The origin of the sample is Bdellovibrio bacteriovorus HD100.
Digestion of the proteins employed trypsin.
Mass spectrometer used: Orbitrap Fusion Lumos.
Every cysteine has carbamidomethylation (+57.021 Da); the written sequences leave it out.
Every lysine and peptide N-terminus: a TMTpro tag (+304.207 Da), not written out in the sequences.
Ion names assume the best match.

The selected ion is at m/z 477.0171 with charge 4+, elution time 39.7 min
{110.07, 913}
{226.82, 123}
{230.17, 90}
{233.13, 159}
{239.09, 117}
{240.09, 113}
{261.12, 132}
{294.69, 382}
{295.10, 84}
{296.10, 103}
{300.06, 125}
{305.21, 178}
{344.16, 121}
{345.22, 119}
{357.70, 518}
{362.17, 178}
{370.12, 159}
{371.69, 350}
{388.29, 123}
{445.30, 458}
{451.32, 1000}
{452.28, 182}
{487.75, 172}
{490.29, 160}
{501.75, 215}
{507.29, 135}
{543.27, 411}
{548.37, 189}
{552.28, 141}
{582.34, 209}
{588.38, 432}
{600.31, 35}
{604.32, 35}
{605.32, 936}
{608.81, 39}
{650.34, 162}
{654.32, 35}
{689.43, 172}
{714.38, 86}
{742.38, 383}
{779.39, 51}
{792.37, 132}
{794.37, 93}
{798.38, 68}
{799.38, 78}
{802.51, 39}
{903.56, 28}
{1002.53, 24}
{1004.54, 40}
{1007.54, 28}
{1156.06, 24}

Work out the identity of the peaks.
{"451.32": "y(1)", "588.38": "y(2)", "294.69": "y(2)++", "689.43": "y(3)", "345.22": "y(3)++", "802.51": "y(4)", "903.56": "y(5)", "452.28": "y(5)++", "582.34": "y(7)++", "490.29": "b(2)", "605.32": "b(3)", "742.38": "b(4)", "371.69": "b(4)++", "501.75": "b(6)++", "552.28": "b(7)++", "608.81": "b(8)++", "543.27": "b(7)-H2O++", "650.34": "b(9)-H2O++", "714.38": "a(4)", "233.13": "internal PY-CO", "261.12": "internal PY", "344.16": "internal PYT-H2O", "362.17": "internal PYT", "110.07": "imm(H)", "305.21": "intact tag"}

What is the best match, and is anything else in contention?
GQDHPYTLTHK
Probability correct: 99%

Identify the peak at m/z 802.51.
m/z 802.51 = y(4); the last 4 residues (LTHK), charge 1+.

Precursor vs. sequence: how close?
The calculated m/z comes out at 477.0173, for an error of -0.4 ppm.

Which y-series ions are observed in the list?
y1, y2, y3, y4, y5 and y7.

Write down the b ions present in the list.
b2, b3, b4, b6, b7 and b8.